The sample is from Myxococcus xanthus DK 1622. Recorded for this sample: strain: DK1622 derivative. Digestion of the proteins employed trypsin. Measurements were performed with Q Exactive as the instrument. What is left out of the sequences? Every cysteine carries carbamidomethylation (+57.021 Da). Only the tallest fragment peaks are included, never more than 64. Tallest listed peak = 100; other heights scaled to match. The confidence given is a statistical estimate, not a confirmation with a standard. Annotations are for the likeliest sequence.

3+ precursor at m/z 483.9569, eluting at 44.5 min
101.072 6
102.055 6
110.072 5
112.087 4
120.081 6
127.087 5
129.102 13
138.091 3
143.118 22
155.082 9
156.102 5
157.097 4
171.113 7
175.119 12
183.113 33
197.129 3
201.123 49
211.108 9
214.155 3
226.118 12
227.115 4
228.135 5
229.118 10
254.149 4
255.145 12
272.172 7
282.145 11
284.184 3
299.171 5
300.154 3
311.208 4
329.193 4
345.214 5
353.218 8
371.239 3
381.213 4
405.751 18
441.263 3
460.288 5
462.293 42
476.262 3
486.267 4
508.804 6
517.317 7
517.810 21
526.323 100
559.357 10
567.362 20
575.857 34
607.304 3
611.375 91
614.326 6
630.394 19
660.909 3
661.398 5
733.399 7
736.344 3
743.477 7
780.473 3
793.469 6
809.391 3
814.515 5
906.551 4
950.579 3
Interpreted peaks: [(526.323, "y(9)(2+)"), (611.375, "y(11)(2+)"), (201.123, "a(2)"), (462.293, "y(8)(2+)"), (575.857, "y(10)(2+)"), (143.118, "internal-VA-CO"), (517.810, "y(9)-NH3(2+)"), (567.362, "y(5)"), (405.751, "y(7)(2+)"), (255.145, "y(2)-NH3"), (175.119, "y(1)"), (282.145, "b(3)-H2O"), (229.118, "b(2)"), (211.108, "b(2)-H2O"), (517.317, "y(9)-H2O(2+)"), (171.113, "internal-VA"), (272.172, "y(2)"), (793.469, "y(7)-NH3"), (102.055, "a(1)"), (101.072, "Imm-Q"), (228.135, "internal-VQ"), (299.171, "internal-AVQ"), (381.213, "b(4)-H2O"), (112.087, "Imm-R-NH3"), (906.551, "y(8)-NH3"), (197.129, "internal-PV"), (660.909, "y(12)(2+)"), (300.154, "b(3)"), (371.239, "y(3)"), (284.184, "y(5)(2+)")]
Top hit: EVAVQLSRPVVPR
Confidence in the match: near certain, 99%
Chemical formula: C64H112N20O18
Theoretical neutral mass: 1448.8463 Da
Error: +1.7 ppm
Protein's organism: Myxococcus xanthus